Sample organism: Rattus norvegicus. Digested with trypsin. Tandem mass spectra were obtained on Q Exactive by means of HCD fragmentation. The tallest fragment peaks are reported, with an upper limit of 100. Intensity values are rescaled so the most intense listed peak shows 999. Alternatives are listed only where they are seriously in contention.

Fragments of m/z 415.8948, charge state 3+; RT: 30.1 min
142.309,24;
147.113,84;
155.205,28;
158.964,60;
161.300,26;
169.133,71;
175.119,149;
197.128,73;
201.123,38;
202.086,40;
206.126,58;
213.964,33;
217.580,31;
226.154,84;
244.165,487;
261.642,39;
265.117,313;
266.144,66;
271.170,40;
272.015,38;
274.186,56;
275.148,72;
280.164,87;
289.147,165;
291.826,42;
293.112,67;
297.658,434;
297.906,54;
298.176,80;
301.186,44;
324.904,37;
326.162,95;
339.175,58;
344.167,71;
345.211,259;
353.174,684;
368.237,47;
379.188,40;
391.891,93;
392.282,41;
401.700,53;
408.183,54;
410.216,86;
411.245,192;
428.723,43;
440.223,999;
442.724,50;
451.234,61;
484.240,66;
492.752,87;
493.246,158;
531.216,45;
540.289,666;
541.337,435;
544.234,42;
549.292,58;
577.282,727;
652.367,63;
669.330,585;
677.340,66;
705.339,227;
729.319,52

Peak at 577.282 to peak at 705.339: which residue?
Observed 128.057, residue mass 128.059, matched to glutamine (Q).

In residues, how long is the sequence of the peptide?
Number of residues: 11.

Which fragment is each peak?
y1 (147.113), int(PV-CO) (169.133), int(PV) (197.128), int(VT) (201.123), y2-H2O (226.154), y2 (244.165), y5²⁺ (271.170), int(PVT-H2O) (280.164), b5²⁺ (289.147), int(PVT) (298.176), b6-H2O²⁺ (344.167), y3 (345.211), b6²⁺ (353.174), b7²⁺ (401.700), parent-NH3³⁺ (410.216), b4 (440.223), b8-NH3²⁺ (442.724), b8²⁺ (451.234), b9-H2O²⁺ (492.752), b9-NH3²⁺ (493.246), y5 (541.337), b5 (577.282), y6-NH3 (652.367), b6 (705.339)

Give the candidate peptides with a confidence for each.
RAPDHQPVTPK [very high]

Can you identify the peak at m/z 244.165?
The identity of the m/z 244.165 peak is y2: the last 2 residues (PK), charge 1+.